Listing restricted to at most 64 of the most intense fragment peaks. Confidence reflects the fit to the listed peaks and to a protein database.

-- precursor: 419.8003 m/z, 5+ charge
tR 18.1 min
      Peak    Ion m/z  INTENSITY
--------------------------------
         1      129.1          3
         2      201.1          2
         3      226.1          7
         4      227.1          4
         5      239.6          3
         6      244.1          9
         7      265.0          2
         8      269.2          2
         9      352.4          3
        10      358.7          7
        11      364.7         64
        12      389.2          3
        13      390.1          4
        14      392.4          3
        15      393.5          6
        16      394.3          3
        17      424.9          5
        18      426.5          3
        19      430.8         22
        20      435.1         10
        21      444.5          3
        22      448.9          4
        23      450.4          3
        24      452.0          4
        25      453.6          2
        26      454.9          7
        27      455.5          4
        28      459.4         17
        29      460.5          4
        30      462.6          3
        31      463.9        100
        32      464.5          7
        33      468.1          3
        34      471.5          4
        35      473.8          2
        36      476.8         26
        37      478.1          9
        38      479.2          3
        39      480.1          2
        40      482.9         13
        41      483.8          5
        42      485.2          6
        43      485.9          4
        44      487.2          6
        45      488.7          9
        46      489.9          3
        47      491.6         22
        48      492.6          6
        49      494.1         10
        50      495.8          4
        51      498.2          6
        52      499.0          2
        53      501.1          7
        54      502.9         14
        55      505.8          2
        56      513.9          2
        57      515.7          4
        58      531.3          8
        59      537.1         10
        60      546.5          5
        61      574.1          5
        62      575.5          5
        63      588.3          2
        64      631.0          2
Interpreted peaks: y2+ or b2+ = 244.1, y10+++ = 364.7, y4+ = 478.1, y4+ isotope = 479.2, b4+ = 487.2, b8++ = 502.9, y14+++ = 537.1
Top hit: DQDQQHDHPYGAPKPHPK
Match confidence: 99%
PTMs: none
Formula: C91H131N29O29
Theoretical neutral mass: 2093.9667 Da
Precursor mass error: -0.8 ppm
Bonds covered: 3 of 17
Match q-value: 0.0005
Protein's organism: Mus musculus
Precursor neutral mass: 2093.965 Da
Order taken from the database: D1-Q4, Q5-H8, P9-K14, P15-K18

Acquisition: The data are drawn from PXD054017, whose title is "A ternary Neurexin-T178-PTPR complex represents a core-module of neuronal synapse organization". The study's record names Mus musculus and Rattus norvegicus. Sample conditions: material: brain membrane fraction; treatment: affinity purification with anti-NRX3; method: Orbitrap Elite, CID top10. Proteins were proteolysed with trypsin. Fragments were measured at unit resolution, so match them within 0.5 m/z.